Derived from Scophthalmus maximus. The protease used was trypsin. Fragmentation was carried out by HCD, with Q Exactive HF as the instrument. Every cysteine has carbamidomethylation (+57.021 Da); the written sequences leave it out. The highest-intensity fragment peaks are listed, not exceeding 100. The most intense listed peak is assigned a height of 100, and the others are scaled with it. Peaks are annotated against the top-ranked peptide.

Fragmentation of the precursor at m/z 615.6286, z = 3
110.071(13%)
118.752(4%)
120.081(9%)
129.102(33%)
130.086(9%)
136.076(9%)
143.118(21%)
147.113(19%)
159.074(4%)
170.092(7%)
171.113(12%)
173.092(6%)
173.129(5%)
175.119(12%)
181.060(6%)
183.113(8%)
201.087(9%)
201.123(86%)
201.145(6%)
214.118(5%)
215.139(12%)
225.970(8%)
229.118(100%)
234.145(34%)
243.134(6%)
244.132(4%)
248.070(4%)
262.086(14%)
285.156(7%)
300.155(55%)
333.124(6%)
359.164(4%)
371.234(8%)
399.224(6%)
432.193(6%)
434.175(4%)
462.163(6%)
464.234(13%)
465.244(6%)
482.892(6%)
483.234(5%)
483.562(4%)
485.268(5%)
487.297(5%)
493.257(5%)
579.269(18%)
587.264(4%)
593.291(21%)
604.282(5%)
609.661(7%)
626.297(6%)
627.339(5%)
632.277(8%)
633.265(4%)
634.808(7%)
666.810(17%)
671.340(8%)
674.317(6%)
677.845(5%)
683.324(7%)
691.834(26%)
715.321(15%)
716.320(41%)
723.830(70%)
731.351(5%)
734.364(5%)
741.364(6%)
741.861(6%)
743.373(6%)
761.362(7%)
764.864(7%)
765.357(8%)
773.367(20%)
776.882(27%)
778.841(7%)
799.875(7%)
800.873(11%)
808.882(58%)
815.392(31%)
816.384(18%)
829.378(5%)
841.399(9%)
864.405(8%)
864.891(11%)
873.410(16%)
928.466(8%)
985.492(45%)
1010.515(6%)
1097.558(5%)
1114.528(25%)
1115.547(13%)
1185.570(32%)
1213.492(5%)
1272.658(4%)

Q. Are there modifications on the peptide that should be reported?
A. Yes, namely oxidation on M6.

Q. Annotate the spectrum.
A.
110.071	imm(H)
129.102	y1-18
130.086	y1-17
143.118	AV-28 internal
147.113	y1
171.113	AV internal
173.092	y3-18(2+)
201.087	EA internal
201.123	a2
214.118	VN internal
229.118	b2
234.145	y2
262.086	NM(+15.99) internal
285.156	AVN internal
300.155	b3
333.124	NM(+15.99)A internal
399.224	b4
432.193	AVNM(+15.99) internal
462.163	NM(+15.99)AE internal
464.234	y4
465.244	IVHD internal
493.257	y9(2+)
579.269	y5
593.291	y11(2+)
634.808	y12-64(2+)
666.810	y12(2+)
691.834	y13-64(2+)
715.321	y13-17(2+)
716.320	y6
723.830	y13(2+)
731.351	b7
741.364	y14-64(2+)
741.861	b14(2+)
764.864	y14-17(2+)
773.367	y14(2+)
776.882	y15-64(2+)
799.875	y15-18(2+)
808.882	y15(2+)
815.392	y7
841.399	y16-64(2+)
864.405	y16-18(2+)
864.891	y16-17(2+)
873.410	y16(2+)
928.466	y8
985.492	y9
1114.528	y10
1185.570	y11

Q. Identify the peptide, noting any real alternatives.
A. VEAVNM(+15.99)AEGIVHDTESK, probability 99%

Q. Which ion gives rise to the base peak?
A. That peak, m/z 229.118, is b2: the first 2 residues (VE), charge 1+.

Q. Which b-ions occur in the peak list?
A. b2, b3, b4, b7 and b14.